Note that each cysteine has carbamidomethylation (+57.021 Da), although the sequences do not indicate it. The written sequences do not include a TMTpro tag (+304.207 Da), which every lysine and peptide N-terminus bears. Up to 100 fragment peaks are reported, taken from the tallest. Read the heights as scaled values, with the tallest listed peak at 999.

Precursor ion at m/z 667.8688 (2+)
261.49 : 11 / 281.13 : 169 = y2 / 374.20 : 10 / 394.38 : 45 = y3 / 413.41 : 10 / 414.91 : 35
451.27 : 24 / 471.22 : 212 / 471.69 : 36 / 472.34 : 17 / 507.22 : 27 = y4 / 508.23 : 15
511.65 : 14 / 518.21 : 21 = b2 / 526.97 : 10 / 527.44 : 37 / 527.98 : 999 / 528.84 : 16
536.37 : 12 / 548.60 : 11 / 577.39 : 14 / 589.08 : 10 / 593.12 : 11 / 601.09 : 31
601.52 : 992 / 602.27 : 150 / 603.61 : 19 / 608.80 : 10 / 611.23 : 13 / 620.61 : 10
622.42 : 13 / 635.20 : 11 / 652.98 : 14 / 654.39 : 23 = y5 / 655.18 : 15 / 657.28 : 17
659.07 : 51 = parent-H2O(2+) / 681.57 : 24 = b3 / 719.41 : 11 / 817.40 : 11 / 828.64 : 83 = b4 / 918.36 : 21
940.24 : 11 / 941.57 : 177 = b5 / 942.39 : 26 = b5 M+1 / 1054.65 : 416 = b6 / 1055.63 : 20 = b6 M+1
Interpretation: NVYFLLFD
Match probability: 99%
Runners-up: none in contention
Modifications: only the fixed ones
Elemental formula: C60[13C]7H96N10[15N]2O16
Error: -0.9 ppm
Taxon: Mus musculus
Measured neutral mass: 1333.723 Da
Order taken from the database: N1-V2, F7-D8

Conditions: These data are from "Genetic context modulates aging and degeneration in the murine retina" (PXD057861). Organism of origin: Mus musculus. Conditions of this sample: material: retina; mixed conditions: nine mouse strains at 4, 12 and 18 months, both sexes, plus pooled carrier channel. The sample was digested using trypsin. Instrument used: Orbitrap Eclipse. Fragmentation used: CID. Low-resolution MS/MS; allow 0.5 m/z on fragment masses.